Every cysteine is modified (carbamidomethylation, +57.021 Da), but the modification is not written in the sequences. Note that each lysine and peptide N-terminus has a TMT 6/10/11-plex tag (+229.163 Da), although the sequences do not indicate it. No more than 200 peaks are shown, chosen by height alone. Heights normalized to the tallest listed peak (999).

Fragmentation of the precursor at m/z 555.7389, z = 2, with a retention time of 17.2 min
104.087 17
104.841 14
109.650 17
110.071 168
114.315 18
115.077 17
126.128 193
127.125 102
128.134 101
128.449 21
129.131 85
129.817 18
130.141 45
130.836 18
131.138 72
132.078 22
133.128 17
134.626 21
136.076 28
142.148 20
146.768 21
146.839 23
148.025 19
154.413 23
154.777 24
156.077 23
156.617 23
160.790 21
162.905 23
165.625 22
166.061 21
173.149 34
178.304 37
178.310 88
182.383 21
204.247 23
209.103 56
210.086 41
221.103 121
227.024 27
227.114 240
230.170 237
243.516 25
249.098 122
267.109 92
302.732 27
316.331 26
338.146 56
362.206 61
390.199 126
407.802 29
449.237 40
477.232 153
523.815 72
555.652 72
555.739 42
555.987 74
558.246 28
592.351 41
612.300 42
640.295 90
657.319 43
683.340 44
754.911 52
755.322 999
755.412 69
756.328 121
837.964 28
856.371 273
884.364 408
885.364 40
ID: CSYDEHA, probability 0.95
Mods: only the fixed ones
Monoisotopic mass: 1109.4651 Da
Cleavages seen: 5 of 6
Protein's organism: Mus musculus
Precursor neutral mass: 1109.463 Da
Residues whose order the peaks leave open: H6-A7
Identified fragments:
b4: 755.322
b5: 884.364
a5: 856.371
y2: 227.114
tag ion: 230.170
reporter: 126.128
immonium H: 110.071
b2: 477.232
b1: 390.199
int EH-H2O: 249.098
b4 iso1: 756.328
reporter: 127.125
reporter: 128.134
int EH: 267.109
b3: 640.295
reporter: 129.131
reporter: 131.138
a1: 362.206
y2-H2O: 209.103
y3-H2O: 338.146
reporter: 130.141
a3: 612.300
precursor++: 555.739
a2: 449.237
b5 iso1: 885.364
immonium Y: 136.076

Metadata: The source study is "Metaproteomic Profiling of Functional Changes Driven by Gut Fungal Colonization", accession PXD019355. Derived from Mus musculus. Jejunal tissue lysed by bead-beating, trypsin digested, TMT 6-plex labelled, C18 nanoLC 120 min gradient, Orbitrap Fusion Lumos with MS2 and MS3 (SPS) acquisition. The sample: material: jejunal tissue. Digest: trypsin. Mass spectrometer Orbitrap Fusion Lumos, fragmentation HCD.